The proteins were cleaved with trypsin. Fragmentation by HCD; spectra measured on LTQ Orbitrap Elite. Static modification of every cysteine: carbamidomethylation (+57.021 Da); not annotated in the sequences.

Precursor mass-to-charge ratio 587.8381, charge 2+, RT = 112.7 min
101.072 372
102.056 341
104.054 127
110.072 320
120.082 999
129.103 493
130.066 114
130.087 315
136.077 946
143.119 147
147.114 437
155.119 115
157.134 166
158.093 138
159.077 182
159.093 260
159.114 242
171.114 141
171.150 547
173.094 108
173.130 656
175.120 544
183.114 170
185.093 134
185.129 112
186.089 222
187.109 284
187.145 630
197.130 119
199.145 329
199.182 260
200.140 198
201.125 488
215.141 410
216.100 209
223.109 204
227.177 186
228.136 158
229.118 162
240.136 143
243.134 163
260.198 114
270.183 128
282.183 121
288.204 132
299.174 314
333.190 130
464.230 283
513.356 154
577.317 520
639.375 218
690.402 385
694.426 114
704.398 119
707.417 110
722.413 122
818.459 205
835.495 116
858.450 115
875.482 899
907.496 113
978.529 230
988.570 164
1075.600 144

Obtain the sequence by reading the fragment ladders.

Precursor m/z 587.8381, charge 2+, neutral mass 1173.662 Da.

y series (read from the C-terminus; start 19.018, water plus a proton):
y1 175.120: +156.102 = R
y3 333.190: +158.070 = a gap that fits A + S, or G + T (order open)
y4 464.230: +131.040 = M
y5 577.317: +113.087 = L/I
y6 690.402: +113.085 = L/I
y7 818.459: +128.057 = Q
y8 875.482: +57.023 = G
y9 988.570: +113.088 = L/I
y10 1075.600: +87.030 = S
Between the last y ion and the whole peptide (MH+): 99.07 = V

The steps fix VSLGQLLM<gap 158.070>R, where a mass stands for residues that they leave open. Any L could be I.

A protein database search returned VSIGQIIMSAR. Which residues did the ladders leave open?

- SA: calculated 158.069, observed 158.070
The peptide's calculated mass is 1173.654 Da.

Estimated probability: 0.99
Annotation:
101.072,Q immonium
104.054,M immonium
158.093,y1-NH3
159.114,a2
175.120,y1
187.109,b2
282.183,b3-H2O
299.174,int(IGQ)
333.190,y3
464.230,y4
577.317,y5
690.402,y6
818.459,y7
858.450,y8-NH3
875.482,y8
988.570,y9
1075.600,y10